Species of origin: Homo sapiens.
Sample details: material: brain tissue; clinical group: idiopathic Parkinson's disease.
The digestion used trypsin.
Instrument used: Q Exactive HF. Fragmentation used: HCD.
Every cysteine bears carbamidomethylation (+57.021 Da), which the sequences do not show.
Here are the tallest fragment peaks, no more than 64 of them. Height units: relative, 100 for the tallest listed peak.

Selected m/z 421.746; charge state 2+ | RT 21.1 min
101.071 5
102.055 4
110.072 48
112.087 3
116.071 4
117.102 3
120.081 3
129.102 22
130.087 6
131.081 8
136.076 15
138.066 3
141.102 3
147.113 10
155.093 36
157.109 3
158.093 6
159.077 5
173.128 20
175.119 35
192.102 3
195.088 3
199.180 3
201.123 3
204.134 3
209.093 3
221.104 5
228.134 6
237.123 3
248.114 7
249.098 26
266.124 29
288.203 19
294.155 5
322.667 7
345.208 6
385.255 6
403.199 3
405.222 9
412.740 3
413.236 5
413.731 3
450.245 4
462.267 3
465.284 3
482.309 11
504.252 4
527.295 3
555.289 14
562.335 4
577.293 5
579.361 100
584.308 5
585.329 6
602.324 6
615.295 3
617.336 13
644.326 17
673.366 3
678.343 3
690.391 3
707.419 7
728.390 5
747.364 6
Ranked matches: {"RTPAEIR": 0.90}
Formula: C35H63N13O11; Explained intensity: 16%; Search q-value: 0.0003; Source protein: DnaJ homolog subfamily C member 11 (DNAJC11, Q9NVH1); Organism: Homo sapiens; Residues the ladder does not order: R1-T2, P3-E5
Peak assignments: 175.12 y1 | 288.20 y2 | 585.33 y5 | 555.29 b5 | 157.11 y1-H2O | 158.09 y1-NH3 | 527.30 a5 | 412.74 prec-H2O^2 | 413.24 prec-NH3^2 | 102.06 imm. E | 112.09 imm. R-NH3
Probable co-eluting peptide: HQPPPIR, 2+, precursor 422.74. Ions: 266.12 b2 | 385.26 y3 | 482.31 y4 | 579.36 y5 | 707.42 y6